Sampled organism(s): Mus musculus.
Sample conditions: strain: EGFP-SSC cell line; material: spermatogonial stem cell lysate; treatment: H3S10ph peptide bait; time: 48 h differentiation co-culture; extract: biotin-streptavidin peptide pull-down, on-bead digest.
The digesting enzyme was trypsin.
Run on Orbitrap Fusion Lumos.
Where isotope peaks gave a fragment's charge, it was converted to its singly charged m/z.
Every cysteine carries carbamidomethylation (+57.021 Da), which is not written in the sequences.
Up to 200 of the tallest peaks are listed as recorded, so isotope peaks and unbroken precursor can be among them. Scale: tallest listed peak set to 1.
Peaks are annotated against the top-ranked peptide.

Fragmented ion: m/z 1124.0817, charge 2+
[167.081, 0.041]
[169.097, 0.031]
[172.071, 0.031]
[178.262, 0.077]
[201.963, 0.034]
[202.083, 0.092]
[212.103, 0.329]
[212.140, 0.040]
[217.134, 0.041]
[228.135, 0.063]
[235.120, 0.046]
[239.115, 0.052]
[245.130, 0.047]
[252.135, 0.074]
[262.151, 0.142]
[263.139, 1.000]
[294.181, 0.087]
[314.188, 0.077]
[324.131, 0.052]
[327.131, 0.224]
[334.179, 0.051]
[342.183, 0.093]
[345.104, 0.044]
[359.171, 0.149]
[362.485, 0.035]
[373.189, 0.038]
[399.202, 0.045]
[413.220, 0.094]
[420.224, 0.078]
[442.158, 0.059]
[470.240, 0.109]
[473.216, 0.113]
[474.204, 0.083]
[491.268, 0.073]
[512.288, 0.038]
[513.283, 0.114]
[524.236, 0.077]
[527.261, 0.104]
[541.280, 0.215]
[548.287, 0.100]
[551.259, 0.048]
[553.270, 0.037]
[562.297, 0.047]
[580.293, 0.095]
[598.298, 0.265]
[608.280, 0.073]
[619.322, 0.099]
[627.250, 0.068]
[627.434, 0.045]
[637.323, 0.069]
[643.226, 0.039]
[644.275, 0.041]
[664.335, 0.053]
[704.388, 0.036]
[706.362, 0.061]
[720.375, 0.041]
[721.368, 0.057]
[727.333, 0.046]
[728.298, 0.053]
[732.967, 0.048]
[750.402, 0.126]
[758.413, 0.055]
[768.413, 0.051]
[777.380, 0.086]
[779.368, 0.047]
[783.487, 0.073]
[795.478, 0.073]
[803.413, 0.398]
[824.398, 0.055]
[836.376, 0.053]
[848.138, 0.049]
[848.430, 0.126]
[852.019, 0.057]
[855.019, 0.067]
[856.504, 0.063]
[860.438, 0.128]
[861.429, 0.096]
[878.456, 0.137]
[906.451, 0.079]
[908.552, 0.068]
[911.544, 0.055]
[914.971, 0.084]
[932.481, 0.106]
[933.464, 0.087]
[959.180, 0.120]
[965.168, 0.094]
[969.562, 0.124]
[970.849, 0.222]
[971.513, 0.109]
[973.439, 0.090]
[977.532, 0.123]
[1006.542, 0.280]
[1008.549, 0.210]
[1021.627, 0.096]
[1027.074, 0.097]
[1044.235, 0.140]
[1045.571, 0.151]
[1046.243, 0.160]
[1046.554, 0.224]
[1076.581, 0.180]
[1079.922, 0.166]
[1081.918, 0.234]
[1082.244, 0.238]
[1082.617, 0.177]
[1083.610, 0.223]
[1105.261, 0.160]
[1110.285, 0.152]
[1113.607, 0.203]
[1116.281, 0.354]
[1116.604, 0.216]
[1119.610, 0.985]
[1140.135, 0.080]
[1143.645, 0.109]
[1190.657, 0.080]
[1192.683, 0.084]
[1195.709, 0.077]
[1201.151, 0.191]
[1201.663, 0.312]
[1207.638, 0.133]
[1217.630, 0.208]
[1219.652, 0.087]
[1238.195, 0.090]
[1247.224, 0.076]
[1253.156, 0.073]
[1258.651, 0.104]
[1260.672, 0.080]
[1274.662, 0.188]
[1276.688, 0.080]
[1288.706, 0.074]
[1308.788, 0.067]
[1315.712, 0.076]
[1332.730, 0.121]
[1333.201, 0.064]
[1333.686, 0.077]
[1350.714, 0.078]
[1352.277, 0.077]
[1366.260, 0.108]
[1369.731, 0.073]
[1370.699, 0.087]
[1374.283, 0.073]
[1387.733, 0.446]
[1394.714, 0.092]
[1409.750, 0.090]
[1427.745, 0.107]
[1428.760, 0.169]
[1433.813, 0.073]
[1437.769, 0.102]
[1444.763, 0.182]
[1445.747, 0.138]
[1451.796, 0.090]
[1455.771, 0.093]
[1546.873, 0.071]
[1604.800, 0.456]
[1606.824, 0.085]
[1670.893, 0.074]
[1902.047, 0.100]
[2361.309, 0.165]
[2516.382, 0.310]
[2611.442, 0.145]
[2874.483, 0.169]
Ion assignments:
263.139,y2 +PF
334.179,y3 +A
803.413,y8
860.438,y9 +G
252.135,b3 +GPP
548.287,b7
619.322,b8 +A
706.362,b9 +S
777.380,b10 +A
848.430,b11 +A
1217.630,b14 +QQL
1274.662,b15 +G
1387.733,b16 +L
1444.763,b17 +G
245.130,y2-H2O
373.189,y4-H2O
1369.731,b16-H2O
1370.699,b16-NH3
1427.745,b17-NH3
1428.760,b17-NH3 isotope
Candidate sequences:
1) GPPGPAAASAAQQLGLGPPFAGAPF (90%)
Mods: none
Precursor mass error: +0.2 ppm
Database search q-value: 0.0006
Termini: one end was not made by the enzyme
Residues whose order the peaks leave open: G1-P3, G4-A7, Q12-L14, P18-G22, P24-F25